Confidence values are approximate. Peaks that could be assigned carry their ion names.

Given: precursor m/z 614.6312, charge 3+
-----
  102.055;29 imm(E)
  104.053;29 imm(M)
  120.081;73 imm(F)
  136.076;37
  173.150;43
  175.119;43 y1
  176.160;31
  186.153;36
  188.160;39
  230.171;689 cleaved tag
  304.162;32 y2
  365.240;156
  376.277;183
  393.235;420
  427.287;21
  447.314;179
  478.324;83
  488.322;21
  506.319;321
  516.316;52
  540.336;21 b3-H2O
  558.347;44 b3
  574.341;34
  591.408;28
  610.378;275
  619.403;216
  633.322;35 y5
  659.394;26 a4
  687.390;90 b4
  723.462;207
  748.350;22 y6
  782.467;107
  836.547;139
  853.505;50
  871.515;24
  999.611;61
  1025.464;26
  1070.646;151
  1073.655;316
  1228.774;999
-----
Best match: (ac)-ASK(tmt)EMFEDTVEER - 90%
Mods: acetylation on the N-terminus and a TMT 6/10/11-plex tag on K3 | Precursor error: +0.1 ppm | Bond coverage: 6 of 12 | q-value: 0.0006 | Taxon: Homo sapiens | Residues the ladder does not order: A1-K3, M5-E7, T9-E11

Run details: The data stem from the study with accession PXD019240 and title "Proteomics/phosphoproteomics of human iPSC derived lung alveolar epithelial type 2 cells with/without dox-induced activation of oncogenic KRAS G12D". The sample material stems from Homo sapiens. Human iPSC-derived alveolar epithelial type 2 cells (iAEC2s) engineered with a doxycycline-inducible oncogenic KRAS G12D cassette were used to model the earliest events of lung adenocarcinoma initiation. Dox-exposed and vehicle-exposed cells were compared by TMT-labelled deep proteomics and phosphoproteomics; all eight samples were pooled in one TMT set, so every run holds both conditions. Experimental condition: strain: iPSC line with NKX2-1 GFP and SFTPC tdTomato reporters; material: iPSC-derived alveolar epithelial type 2 cells; genotype: doxycycline-inducible KRAS G12D in AAVS1; extract: whole proteome; tmt mix: doxycycline vs vehicle. Proteins were subjected to digestion with trypsin. Instrument for these spectra: Q Exactive HF-X. Charge deconvolution was applied to those fragments whose charge was readable.